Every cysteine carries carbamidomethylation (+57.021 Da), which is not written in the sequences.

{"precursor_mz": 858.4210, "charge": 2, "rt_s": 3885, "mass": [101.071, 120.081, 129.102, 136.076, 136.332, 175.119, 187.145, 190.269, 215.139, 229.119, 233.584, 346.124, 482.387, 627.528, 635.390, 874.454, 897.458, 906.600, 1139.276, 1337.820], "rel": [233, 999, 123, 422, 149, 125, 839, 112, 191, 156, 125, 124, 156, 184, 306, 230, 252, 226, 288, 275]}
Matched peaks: 175.119 y1 +R | 635.390 y5 | 215.139 b2 +TI | 187.145 a2 | 346.124 internal-TED | 101.071 imm Q | 120.081 imm F
Sequence: TITEDMQFDSFILR (prob. 60%) or none of these (prob. 40%)
Precursor neutral mass: 1714.827 Da

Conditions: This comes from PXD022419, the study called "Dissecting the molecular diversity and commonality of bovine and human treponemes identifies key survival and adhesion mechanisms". The enzyme used for digestion was trypsin. Note that the instrument was Q Exactive.